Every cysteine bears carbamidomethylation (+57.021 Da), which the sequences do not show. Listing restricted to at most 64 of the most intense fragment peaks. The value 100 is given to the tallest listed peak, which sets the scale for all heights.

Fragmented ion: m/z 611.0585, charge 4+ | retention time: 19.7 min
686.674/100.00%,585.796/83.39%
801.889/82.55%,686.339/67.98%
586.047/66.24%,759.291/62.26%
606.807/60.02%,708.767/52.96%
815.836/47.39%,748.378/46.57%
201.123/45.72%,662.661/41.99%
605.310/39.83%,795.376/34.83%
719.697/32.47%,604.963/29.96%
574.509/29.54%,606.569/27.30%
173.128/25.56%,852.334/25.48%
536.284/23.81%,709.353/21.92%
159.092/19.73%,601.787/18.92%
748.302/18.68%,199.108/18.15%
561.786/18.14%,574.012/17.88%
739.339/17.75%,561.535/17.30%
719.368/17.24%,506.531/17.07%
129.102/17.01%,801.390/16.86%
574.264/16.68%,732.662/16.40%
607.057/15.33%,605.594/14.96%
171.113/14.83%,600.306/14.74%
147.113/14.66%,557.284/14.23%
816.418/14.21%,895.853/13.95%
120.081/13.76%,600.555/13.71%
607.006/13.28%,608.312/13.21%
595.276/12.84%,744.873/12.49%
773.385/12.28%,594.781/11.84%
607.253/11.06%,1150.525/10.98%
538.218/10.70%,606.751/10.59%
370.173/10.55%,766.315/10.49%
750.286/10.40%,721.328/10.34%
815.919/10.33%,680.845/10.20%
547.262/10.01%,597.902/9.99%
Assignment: TPSVAYTDCPSRPRPPRGSSPR 90%
Theoretical neutral mass: 2440.2030 Da; Intensity explained: 39%; Bonds covered: 7 of 21; Stretches of unproven order: T7-D8, C9-R22
Fragment ions:
171.11 a2+
199.11 b2+
536.28 y14+++
561.54 y20++++
561.79 y20++++ isotope
585.80 y21++++
586.05 y21++++ isotope
606.81 p-NH3++++
607.06 p-NH3++++ isotope
608.31 y16+++
662.66 y17+++
686.34 y18+++
686.67 y18+++ isotope
719.37 y19+++
719.70 y19+++ isotope
748.38 y20+++

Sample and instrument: Sample details: run type: standard. The peptide ions were fragmented by HCD. Sample: chemically synthesised peptides.